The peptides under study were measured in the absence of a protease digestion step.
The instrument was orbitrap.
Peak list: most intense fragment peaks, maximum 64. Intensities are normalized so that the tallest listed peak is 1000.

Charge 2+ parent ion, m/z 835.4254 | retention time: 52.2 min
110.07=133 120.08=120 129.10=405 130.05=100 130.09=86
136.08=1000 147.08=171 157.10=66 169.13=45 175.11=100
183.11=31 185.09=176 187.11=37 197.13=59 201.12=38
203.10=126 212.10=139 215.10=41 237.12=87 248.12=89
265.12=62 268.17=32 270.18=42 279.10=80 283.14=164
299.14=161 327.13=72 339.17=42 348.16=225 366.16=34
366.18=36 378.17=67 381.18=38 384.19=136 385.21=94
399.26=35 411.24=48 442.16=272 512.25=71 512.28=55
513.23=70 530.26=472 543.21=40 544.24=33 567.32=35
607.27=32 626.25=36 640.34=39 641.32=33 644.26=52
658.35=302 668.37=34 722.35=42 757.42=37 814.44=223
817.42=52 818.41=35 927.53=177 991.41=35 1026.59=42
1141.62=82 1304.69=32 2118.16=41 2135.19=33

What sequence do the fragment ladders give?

For the precursor at m/z 835.4254 in charge state 2+, the neutral mass is 1668.836 Da.

Beginning at water plus a proton (19.018), read the y ions from the C-terminus:
y1 147.08: +128.06 = Q
y2 248.12: +101.04 = T
y(n) 530.26: +282.14 = a gap, not read here
y(n) 658.35: +128.09 = K
y(n) 757.42: +99.07 = V
y(n) 814.44: +57.02 = G
y(n) 927.53: +113.09 = L/I
y(n) 1026.59: +99.06 = V
y(n) 1141.62: +115.03 = D
y(n) 1304.69: +163.07 = Y
Last y ion to whole peptide (MH+): 365.15 = a gap, not read here

Beginning at a proton (1.007), read the b ions from the N-terminus:
b2 203.10: +202.09 = tentatively A + M, or C + V, or T + T, order unknown
b3 366.16: +163.06 = Y
b5 644.26: +278.10 = tentatively D + Y, or F + M, order unknown

Partial sequence: [202.09]YYDVLGVK[282.14]TQ. L = Leu or Ile.

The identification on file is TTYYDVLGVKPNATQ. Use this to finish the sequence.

The gap of 202.09 is TT, calculated 202.095.
The gap of 282.14 is PNA, calculated 282.133.
Calculated mass 1668.836 Da; observed 1668.836 Da.

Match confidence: very high
Assignments:
129.10,int GV-CO
130.05,y1-NH3
136.08,imm(Y)
147.08,y1
157.10,int GV
175.11,a2
185.09,b2-H2O
187.11,int DV-CO
203.10,b2
212.10,int PN
215.10,int DV
237.12,int TY-CO
248.12,y2
265.12,int TY
270.18,int VLG
279.10,int YD
283.14,int PNA
299.14,int YY-CO
327.13,int YY
348.16,b3-H2O
366.16,b3
378.17,int YDV
384.19,int PNAT
385.21,int DVLG
411.24,int KPNA
442.16,int YYD
512.25,y5-H2O
513.23,y5-NH3
530.26,y5
543.21,int TYYD
626.25,b5-H2O
640.34,y6-H2O
641.32,y6-NH3
644.26,b5
658.35,y6
757.42,y7
814.44,y8
927.53,y9
1026.59,y10
1141.62,y11
1304.69,y12